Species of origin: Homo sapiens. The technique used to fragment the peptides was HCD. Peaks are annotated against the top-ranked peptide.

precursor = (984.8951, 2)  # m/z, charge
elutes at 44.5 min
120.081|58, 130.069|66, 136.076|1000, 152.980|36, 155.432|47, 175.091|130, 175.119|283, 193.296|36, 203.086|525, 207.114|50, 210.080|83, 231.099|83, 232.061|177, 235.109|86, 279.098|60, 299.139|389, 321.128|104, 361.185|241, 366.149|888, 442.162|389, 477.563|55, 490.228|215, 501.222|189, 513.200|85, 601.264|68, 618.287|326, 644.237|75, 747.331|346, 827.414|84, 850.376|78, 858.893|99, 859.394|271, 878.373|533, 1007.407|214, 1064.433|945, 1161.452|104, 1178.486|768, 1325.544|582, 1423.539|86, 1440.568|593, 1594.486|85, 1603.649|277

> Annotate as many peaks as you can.
y(1)+ +R at 175.119 | y(3)+ +AD at 361.185 | y(4)+ +E at 490.228 | y(5)+ +Q at 618.287 | y(6)+ +E at 747.331 | y(7)+ +M at 878.373 | y(8)+ +E at 1007.407 | y(9)+ +G at 1064.433 | y(10)+ +N at 1178.486 | y(11)+ +F at 1325.544 | y(12)+ +D at 1440.568 | y(13)+ +Y at 1603.649 | b(2)+ +MA at 203.086 | b(3)+ +Y at 366.149 | b(5)+ +YD at 644.237 | y(5)-NH3+ at 601.264 | y(10)-NH3+ at 1161.452 | y(12)-NH3+ at 1423.539 | a(2)+ at 175.091 | internal AY-CO at 207.114 | internal AY at 235.109 | internal YD at 279.098 | internal YYD at 442.162 | internal AYYD at 513.200 | imm(F) at 120.081 | imm(Y) at 136.076

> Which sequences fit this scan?
MAYYDFNGEMEQEADR (almost certain)

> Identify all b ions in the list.
b2, b3 and b5.

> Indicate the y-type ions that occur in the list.
y1, y3, y4, y5, y6, y7, y8, y9, y10, y11, y12 and y13.